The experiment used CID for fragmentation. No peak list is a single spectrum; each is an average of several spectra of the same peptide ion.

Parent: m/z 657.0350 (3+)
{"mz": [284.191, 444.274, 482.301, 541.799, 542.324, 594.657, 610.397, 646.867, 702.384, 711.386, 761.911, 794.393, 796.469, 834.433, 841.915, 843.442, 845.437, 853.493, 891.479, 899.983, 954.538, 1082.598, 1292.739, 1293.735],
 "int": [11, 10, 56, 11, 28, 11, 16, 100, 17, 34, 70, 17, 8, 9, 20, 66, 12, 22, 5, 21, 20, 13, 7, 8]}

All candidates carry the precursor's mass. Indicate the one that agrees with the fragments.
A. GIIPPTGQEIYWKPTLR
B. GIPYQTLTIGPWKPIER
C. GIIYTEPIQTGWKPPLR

GIIYTEPIQTGWKPPLR, listed as C.

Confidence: 0.99
Matched peaks: 284.191 b3 | 482.301 y4 | 541.799 y9(2+) | 610.397 y5 | 646.867 y11(2+) | 702.384 y12-H2O(2+) | 711.386 y12(2+) | 761.911 y13(2+) | 796.469 y6 | 834.433 y14-H2O(2+) | 843.442 y14(2+) | 853.493 y7 | 891.479 y15-NH3(2+) | 899.983 y15(2+) | 954.538 y8 | 1082.598 y9 | 1292.739 y11 | 1293.735 y11 iso1